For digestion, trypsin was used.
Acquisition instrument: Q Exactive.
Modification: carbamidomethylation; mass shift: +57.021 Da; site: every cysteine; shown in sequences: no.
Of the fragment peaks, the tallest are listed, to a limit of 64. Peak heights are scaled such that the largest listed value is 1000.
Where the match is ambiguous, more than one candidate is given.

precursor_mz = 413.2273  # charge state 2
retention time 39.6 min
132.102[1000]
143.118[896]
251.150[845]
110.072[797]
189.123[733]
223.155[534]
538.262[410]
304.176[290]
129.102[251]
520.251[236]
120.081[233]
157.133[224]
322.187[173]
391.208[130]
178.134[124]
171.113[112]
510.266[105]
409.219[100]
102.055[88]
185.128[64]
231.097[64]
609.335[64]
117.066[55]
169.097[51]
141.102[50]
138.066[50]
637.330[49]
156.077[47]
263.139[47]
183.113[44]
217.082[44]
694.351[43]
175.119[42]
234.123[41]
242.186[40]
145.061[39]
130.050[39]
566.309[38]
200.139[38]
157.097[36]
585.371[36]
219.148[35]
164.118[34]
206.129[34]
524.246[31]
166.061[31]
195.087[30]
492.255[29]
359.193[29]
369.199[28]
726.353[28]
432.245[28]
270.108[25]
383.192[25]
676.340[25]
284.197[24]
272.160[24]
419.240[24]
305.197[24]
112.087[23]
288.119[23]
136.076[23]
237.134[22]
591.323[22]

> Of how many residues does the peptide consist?
The peptide has 8 residues.

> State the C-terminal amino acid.
Leucine or isoleucine, L/I.

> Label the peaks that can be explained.
132.10 is y1 +L, 189.12 is y2 +G, 251.15 is b2 +HL, 322.19 is b3 +A, 409.22 is b4 +S, 538.26 is b5 +E, 637.33 is b6 +V, 694.35 is b7 +G, 171.11 is y2-H2O, 304.18 is b3-H2O, 391.21 is b4-H2O, 520.25 is b5-H2O, 676.34 is b7-H2O, 223.16 is a2, 510.27 is a5, 609.34 is a6, 129.10 is internal VG-CO, 157.10 is internal VG, 157.13 is internal LA-CO, 185.13 is internal LA, 217.08 is internal SE, 270.11 is internal ASE-H2O, 272.16 is internal LAS, 288.12 is internal ASE, 102.06 is immonium E, 110.07 is immonium H

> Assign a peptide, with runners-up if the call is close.
HLASEVGL [99%]

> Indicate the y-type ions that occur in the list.
y1 and y2.